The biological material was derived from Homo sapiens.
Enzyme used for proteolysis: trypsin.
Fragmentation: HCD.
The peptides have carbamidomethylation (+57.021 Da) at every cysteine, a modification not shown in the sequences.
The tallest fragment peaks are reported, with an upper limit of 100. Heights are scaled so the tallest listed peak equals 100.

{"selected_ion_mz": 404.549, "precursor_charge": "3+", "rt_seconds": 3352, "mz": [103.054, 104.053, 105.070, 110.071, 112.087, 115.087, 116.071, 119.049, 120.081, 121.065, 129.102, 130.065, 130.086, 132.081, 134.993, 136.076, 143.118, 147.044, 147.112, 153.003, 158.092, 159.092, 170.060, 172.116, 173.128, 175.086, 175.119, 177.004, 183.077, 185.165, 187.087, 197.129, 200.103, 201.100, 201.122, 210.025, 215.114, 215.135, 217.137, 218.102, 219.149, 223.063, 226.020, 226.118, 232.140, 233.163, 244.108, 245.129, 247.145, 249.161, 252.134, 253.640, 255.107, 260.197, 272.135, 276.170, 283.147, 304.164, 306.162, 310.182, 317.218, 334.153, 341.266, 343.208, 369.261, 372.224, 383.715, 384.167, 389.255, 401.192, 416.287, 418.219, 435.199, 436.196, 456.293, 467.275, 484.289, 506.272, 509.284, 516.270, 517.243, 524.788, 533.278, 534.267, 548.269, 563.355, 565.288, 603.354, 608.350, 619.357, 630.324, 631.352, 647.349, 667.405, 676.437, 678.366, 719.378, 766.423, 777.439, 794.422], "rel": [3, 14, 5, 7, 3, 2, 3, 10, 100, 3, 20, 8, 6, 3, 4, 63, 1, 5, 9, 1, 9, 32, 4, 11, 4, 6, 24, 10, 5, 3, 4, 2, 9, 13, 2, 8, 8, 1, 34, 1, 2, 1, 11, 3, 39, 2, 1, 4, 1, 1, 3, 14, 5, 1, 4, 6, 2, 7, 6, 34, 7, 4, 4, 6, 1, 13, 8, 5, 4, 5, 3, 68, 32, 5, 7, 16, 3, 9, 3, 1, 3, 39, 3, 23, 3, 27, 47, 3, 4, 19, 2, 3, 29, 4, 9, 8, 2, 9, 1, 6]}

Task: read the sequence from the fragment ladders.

Precursor (3+) at m/z 404.549: neutral mass 1210.625 Da.

The y ladder begins at 19.018 (water plus a proton) and is read from the C-terminus:
y1 175.119: +156.101 = R
y2 232.140: +57.021 = G
y3 418.219: +186.079 = W
y4 565.288: +147.069 = F
y5 678.366: +113.078 = L/I
y6 777.439: +99.073 = V
Last y ion to whole peptide (MH+): 434.19 = an unresolved gap

b ladder from the N-terminus, baseline proton = 1.007:
b? 435.199: +434.192 = an unresolved gap
b? 534.267: +99.068 = V
b? 647.349: +113.082 = L/I
b? 794.422: +147.073 = F
From the final b ion to the whole peptide (MH+ minus water): 399.20 = an unresolved gap

Combined: [434.192 Da]VLFWGR. These steps give only the mass of each gap. Each L may be isoleucine.

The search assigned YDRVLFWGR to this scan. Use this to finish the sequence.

Gap 434.192 -> YDR (434.191)
Its calculated mass is 1210.625 Da, and the precursor gives 1210.625.

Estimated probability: 0.99
Assignments: 112.087 -> immonium R-NH3, 120.081 -> immonium F, 136.076 -> immonium Y, 158.092 -> y1-NH3+, 159.092 -> immonium W, 175.119 -> y1+, 201.100 -> y3-NH3++, 215.114 -> y2-NH3+, 218.102 -> b3++, 232.140 -> y2+, 244.108 -> WG internal, 272.135 -> DR internal, 283.147 -> y4++, 306.162 -> FW-CO internal, 334.153 -> FW internal, 369.261 -> RVL internal, 401.192 -> y3-NH3+, 418.219 -> y3+, 435.199 -> b3+, 467.275 -> y7++, 484.289 -> DRVL internal, 506.272 -> a4+, 516.270 -> y8-NH3++, 517.243 -> b4-NH3+, 524.788 -> y8++, 534.267 -> b4+, 565.288 -> y4+, 619.357 -> a5+, 630.324 -> b5-NH3+, 647.349 -> b5+, 678.366 -> y5+, 766.423 -> a6+, 777.439 -> y6+, 794.422 -> b6+